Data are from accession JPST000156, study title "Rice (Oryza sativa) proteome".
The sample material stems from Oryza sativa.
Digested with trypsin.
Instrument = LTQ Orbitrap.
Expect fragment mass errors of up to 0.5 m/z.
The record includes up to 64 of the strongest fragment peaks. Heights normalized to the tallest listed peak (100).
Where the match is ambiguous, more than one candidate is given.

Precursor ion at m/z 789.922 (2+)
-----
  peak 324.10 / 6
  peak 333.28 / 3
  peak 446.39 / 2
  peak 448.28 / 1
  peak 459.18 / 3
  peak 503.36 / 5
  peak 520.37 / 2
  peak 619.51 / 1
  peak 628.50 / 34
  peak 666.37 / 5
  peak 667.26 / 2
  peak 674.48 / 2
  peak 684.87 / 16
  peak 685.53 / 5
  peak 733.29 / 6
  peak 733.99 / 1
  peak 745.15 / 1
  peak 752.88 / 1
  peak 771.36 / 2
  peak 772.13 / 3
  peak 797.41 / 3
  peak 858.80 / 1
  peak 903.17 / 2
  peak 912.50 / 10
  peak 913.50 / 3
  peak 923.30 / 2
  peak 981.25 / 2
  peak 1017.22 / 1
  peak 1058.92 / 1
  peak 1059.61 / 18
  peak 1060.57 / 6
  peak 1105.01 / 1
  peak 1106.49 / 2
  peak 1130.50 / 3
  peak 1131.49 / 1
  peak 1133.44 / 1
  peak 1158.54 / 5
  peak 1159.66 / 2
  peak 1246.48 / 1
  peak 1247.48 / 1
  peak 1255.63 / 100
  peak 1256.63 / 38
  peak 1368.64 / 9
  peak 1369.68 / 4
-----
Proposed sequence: IPIPVFDMYGIGTR
How sure: high, 99%
Could also be: none
Bond coverage: 10 of 13 | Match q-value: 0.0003 | Protein match: Methylthioadenosine/S-adenosyl homocysteine nucleosidase (Os06g0112200, A3B7P5) | Protein positions: 135-148 | Organism: Oryza sativa | Neutral mass: 1577.829 Da
Peak labels:
* 1255.63 = y11
* 1256.63 = y11 iso1
* 628.50 = y11^2
* 1059.61 = y9
* 684.87 = y12^2
* 912.50 = y8
* 1368.64 = y12
* 733.29 = y13^2
* 1060.57 = y9 iso1
* 324.10 = b3
* 503.36 = y5
* 666.37 = y6
* 1158.54 = y10
* 1369.68 = y12 iso1
* 333.28 = y3
* 797.41 = y7
* 1159.66 = y10 iso1